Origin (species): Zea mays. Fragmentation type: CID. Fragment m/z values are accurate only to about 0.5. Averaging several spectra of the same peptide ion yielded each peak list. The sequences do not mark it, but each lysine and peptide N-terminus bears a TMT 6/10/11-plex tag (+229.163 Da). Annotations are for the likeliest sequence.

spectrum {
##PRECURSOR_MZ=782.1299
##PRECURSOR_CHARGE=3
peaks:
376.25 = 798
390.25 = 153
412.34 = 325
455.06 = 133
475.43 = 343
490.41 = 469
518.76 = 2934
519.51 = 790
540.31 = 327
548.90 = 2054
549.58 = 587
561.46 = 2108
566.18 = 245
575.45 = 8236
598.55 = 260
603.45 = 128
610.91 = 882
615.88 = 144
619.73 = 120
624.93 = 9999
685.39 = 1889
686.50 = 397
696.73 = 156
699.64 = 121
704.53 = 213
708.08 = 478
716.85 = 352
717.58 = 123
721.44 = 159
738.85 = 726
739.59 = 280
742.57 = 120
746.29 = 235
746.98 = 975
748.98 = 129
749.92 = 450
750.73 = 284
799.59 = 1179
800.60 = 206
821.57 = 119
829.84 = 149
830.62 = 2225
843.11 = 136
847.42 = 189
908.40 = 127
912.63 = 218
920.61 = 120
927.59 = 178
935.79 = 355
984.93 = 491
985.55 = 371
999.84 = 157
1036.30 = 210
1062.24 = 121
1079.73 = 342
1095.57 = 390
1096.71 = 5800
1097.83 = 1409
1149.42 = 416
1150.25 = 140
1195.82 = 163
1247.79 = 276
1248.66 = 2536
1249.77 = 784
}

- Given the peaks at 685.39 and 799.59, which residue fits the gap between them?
  Subtraction gives 114.20, which matches the residue mass of asparagine (N) (114.04).

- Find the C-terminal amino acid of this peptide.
  Lysine [K].

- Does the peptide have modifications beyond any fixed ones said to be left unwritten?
  No modification to report.

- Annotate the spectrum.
  376.25 → y1 +K
475.43 → y2 +V
685.39 → y4 +PL
799.59 → y5 +N
912.63 → y6 +L
1096.71 → y8 +PS
548.90 → y8++
598.55 → y9++ +V
490.41 → b7++
518.76 → b8++ +G
1149.42 → b9 +L
575.45 → b9++
1248.66 → b10 +V
624.93 → b10++
716.85 → b12++ +PS
830.62 → b14++ +LN
935.79 → b16++ +PL
984.93 → b17++ +V
1079.73 → y8-NH3
686.50 → y4 isotope
800.60 → y5 isotope
1097.83 → y8 isotope
1150.25 → b9 isotope
1249.77 → b10 isotope

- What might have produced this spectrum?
  GHLNQEAGLVPSLNPLVK, high

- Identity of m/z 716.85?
  m/z 716.85 is b12++: the first 12 residues (GHLNQEAGLVPS), charge 2+.

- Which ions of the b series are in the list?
  b7, b8, b9, b10, b12, b14, b16 and b17.

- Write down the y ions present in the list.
  y1, y2, y4, y5, y6, y8 and y9.